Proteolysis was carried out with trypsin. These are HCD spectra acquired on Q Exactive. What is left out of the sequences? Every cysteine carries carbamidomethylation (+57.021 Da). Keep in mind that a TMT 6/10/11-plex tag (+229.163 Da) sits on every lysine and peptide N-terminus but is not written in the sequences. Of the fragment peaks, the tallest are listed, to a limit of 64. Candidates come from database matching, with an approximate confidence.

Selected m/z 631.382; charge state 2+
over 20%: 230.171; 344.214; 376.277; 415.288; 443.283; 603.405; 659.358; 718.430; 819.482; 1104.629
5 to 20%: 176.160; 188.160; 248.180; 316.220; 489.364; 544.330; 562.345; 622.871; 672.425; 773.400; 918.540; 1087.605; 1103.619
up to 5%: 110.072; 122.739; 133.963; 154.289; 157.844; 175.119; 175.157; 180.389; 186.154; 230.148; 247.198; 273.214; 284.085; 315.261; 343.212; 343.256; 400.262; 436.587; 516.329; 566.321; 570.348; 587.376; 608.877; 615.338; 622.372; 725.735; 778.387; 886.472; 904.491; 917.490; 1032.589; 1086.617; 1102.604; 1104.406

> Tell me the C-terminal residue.
The residue is lysine (K).

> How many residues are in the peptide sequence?
Length: 7 residues.

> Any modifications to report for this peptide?
Yes. Modification entry: deamidation on N4.

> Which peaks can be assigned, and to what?
230.171 tag ion | 316.220 a1 | 344.214 b1 | 376.277 y1 | 415.288 a2 | 443.283 b2 | 489.364 y2 | 544.330 b3 | 603.405 y3 | 622.372 precursor-H2O++ | 622.871 precursor-NH3++ | 659.358 b4 | 718.430 y4 | 773.400 b5 | 819.482 y5 | 918.540 y6

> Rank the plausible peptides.
NVTN[Deamidated]NLK
ID confidence: near certain, 99%

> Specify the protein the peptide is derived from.
Tropomyosin alpha-3 chain (TPM3, P06753), residues 200 to 206; it is shared, with other genes numbering 1.